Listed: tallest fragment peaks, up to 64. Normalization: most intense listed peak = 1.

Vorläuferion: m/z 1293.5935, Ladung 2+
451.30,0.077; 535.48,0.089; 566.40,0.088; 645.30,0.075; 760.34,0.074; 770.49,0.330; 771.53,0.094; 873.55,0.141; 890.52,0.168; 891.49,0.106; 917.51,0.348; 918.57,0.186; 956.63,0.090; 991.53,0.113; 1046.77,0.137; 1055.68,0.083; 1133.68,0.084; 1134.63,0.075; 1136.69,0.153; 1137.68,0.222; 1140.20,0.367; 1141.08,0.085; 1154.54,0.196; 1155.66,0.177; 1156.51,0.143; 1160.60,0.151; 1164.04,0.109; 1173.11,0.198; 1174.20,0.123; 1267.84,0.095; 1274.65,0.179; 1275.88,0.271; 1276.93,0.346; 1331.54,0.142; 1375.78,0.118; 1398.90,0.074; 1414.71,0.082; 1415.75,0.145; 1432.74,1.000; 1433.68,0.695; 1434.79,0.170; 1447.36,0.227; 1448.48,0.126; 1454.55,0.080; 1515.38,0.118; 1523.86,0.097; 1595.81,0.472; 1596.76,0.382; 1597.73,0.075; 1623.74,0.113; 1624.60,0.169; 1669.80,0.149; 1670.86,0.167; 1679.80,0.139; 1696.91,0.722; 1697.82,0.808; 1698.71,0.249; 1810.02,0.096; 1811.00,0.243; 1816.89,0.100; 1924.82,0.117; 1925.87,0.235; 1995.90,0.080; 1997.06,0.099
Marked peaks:
451.30 y3
566.40 y4
645.30 b6-NH3
760.34 b7-NH3
770.49 y6
771.53 y6 13C
873.55 b8-NH3
890.52 b8
891.49 b8 13C
917.51 y7
918.57 y7 13C
991.53 b9
1046.77 y18-H2O 2+ or y8
1055.68 y18 2+
1136.69 b10-H2O
1137.68 b10-NH3
1154.54 b10
1155.66 b10 13C
1160.60 y9
1274.65 y10
1375.78 y11
1398.90 a13
1414.71 y12-H2O
1415.75 y12-NH3
1432.74 y12
1433.68 y12 13C
1595.81 y13
1596.76 y13 13C
1669.80 b15
1670.86 b15 13C
1679.80 y14-NH3
1696.91 y14
1697.82 y14 13C
1810.02 y15
1816.89 b16
1924.82 y16
1995.90 y17
1997.06 y17 13C
Peptide: IEAYNADITYGTNNEFGFDYLR - 99%
Modified residues: none
Chemical formula: C117H164N28O39
Precursor error: +0.5 ppm
Intensity explained: 67%
Bonds covered: 14 of 21
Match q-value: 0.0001
Protein's organism: Eubacterium limosum
Measured neutral mass: 2585.172 Da
Residues the ladder does not order: I1-Y4, N14-E15, G17-F18, Y20-R22

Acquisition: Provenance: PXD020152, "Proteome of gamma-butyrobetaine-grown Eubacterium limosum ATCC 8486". Material from Eubacterium limosum was analysed. Proteome of Eubacterium limosum grown on gamma-butyrobetaine to identify enzymes for its demethylation. Four biological replicate cultures were analyzed; comparison to lactate-grown cells comes from earlier datasets. The sample: strain: ATCC 8486; genome: CP019962.1; material: cells; treatment: gamma-butyrobetaine as growth substrate; dose: 50 mM; medium: defined anaerobic low salt medium. Peptides were produced with trypsin as the protease. The data come from Orbitrap Fusion. Fragment masses are of low resolution, good to about 0.5 m/z.